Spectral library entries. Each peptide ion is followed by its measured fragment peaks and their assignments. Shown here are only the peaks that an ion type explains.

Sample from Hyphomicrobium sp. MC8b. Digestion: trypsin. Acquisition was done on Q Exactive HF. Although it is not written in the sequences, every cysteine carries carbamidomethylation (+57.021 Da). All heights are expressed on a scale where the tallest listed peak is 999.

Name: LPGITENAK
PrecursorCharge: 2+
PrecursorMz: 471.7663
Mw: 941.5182
msms:
  70.066: 999  # immonium P
  84.045: 29  # immonium E-H2O
  84.081: 161  # immonium K-NH3
  86.097: 557  # immonium L/I
  87.056: 14  # immonium N
  102.055: 70  # immonium E
  127.086: 60  # internal PG-CO
  129.102: 275  # y1-H2O
  130.086: 92  # y1-NH3
  143.118: 28  # internal GI-CO
  147.113: 109  # y1
  155.081: 357  # internal PG
  158.091: 14  # internal NA-CO
  171.113: 28  # internal GI
  183.149: 104  # a2
  186.087: 15  # internal NA
  211.144: 50  # b2
  218.150: 63  # y2
  231.098: 25  # internal TE
  240.169: 55  # a3
  254.149: 20  # internal GIT-H2O
  268.165: 106  # b3
  272.159: 16  # internal GIT
  315.165: 71  # y3-NH3
  332.192: 135  # y3
  345.140: 46  # internal TEN
  415.224: 191  # y8^2
  416.175: 19  # internal TENA
  443.222: 20  # y4-H2O
  461.235: 57  # y4
  562.283: 242  # y5
  612.299: 16  # internal PGITEN
  675.363: 93  # y6
  714.373: 16  # y7-H2O
  732.388: 366  # y7
  829.436: 48  # y8
P(correct): 99%

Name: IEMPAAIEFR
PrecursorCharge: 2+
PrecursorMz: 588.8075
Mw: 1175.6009
msms:
  86.097: 999  # immonium L/I
  102.055: 22  # immonium E
  104.053: 149  # immonium M
  112.087: 20  # immonium R-NH3
  120.081: 354  # immonium F
  141.102: 76  # internal PA-CO
  158.093: 30  # y1-NH3
  169.097: 110  # internal PA
  175.119: 220  # y1
  215.139: 437  # a2
  240.132: 96  # internal PAA
  243.134: 456  # b2
  322.187: 212  # y2
  353.216: 20  # internal PAAI
  402.225: 54  # y7^2
  451.233: 22  # y3
  564.311: 34  # y4
  635.348: 123  # y5
  706.388: 146  # y6
  803.440: 487  # y7
  934.480: 147  # y8
P(correct): 99%

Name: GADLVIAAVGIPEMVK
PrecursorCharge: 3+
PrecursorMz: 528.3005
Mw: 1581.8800
msms:
  129.066: 262  # b2
  129.102: 144  # y1-H2O
  130.086: 98  # y1-NH3
  143.082: 36  # internal AA
  143.118: 181  # internal AV-CO
  147.113: 201  # y1
  157.133: 48  # internal IA-CO
  171.113: 63  # internal AV
  185.128: 125  # internal IA
  185.165: 172  # internal LV-CO
  199.108: 181  # internal PE-CO
  201.123: 186  # internal DL-CO
  211.144: 35  # internal IP
  213.160: 171  # internal LV
  227.102: 842  # internal PE
  228.135: 60  # internal AVG
  229.118: 223  # internal DL
  242.149: 59  # internal AAV
  244.093: 347  # b3
  246.181: 135  # y2
  256.164: 89  # internal IAA
  261.090: 40  # internal EM
  284.196: 88  # internal VIA
  299.172: 61  # internal AAVG
  300.154: 54  # internal ADL
  302.162: 124  # y5^2
  328.186: 145  # internal DLV
  329.182: 130  # a4
  355.235: 52  # internal VIAA
  357.176: 158  # b4
  358.142: 718  # internal PEM
  377.221: 276  # y3
  456.244: 115  # b5
  488.254: 35  # y4-H2O
  506.263: 81  # y4
  569.330: 51  # b6
  585.307: 37  # y5-H2O
  603.317: 999  # y5
  640.364: 73  # b7
  711.403: 37  # b8
  716.401: 48  # y6
  773.423: 261  # y7
  872.495: 64  # y8
  943.532: 43  # y9
P(correct): 99%

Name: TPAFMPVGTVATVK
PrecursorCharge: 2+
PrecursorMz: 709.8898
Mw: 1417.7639
msms:
  104.053: 46  # immonium M
  120.081: 261  # immonium F
  129.102: 395  # y1-H2O
  130.086: 108  # y1-NH3
  141.102: 247  # internal PA-CO
  147.112: 177  # y1
  169.097: 423  # internal PA
  169.133: 181  # internal PV-CO
  171.112: 445  # a2
  191.117: 120  # internal AF-CO
  197.128: 139  # internal PV
  199.107: 607  # b2
  201.123: 67  # internal TV
  219.112: 59  # internal AF
  252.133: 166  # b3-H2O
  254.149: 203  # internal PVG
  270.144: 882  # b3
  316.165: 469  # internal PAF
  347.228: 138  # y3
  355.196: 136  # internal PVGT
  389.218: 335  # a4
  399.201: 103  # b4-H2O
  417.215: 342  # b4
  418.268: 203  # y4
  436.260: 199  # y9^2
  454.267: 102  # internal PVGTV
  517.335: 107  # y5
  525.300: 159  # internal PVGTVA
  530.244: 64  # b5-H2O
  548.255: 42  # b5
  675.403: 195  # y7
  853.511: 127  # y9-H2O
  871.523: 999  # y9
  1002.561: 191  # y10
  1149.640: 65  # y11
  1220.672: 50  # y12
P(correct): 99%

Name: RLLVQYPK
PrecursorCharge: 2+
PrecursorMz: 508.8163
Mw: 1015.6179
msms:
  72.081: 377  # immonium V
  84.045: 263  # immonium Q-NH3
  84.081: 556  # immonium K-NH3
  86.097: 999  # immonium L/I
  101.072: 341  # immonium Q
  101.108: 56  # immonium K
  112.087: 70  # immonium R-NH3
  129.102: 898  # y1-H2O
  130.086: 151  # y1-NH3
  136.076: 948  # immonium Y
  147.113: 445  # y1
  226.155: 229  # y2-H2O
  244.166: 800  # y2
  383.274: 66  # b3
  407.229: 63  # y3
  454.351: 65  # a4
  482.345: 378  # b4
  582.410: 206  # a5
  593.375: 124  # b5-NH3
  610.405: 649  # b5
  745.472: 980  # a6
  773.464: 311  # b6
P(correct): 98%